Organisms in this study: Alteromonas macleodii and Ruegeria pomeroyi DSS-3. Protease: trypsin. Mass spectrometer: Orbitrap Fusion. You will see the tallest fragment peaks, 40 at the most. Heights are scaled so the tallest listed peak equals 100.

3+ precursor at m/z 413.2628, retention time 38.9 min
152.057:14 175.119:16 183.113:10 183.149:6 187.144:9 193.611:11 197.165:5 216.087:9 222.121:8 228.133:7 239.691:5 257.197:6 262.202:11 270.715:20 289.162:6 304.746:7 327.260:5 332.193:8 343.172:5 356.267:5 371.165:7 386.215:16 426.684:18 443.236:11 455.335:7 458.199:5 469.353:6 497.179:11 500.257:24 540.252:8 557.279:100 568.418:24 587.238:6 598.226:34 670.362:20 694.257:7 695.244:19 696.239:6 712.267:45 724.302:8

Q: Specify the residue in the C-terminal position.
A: Arginine, symbol R.

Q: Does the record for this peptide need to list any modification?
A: Negative.

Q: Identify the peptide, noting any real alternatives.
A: KKVVILGGGPNR (99%)

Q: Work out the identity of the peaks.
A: {"y1 +R": 175.12, "y2 +N": 289.16, "y3 +P": 386.22, "y3^2": 193.61, "y4 +G": 443.24, "y4^2": 222.12, "y5 +G": 500.26, "y6 +G": 557.28, "y7 +L": 670.36, "b2 +KK": 257.20, "b3 +V": 356.27, "b4 +V": 455.34, "b5 +I": 568.42, "y6-NH3": 540.25, "int(LGG)": 228.13}

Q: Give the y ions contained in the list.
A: y1, y2, y3, y4, y5, y6 and y7.

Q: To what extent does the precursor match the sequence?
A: The expected m/z is 413.2628, making the error -0.1 ppm.

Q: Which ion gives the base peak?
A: m/z 557.279 is labelled y6, which refers to the last 6 residues (GGGPNR), charge 1+.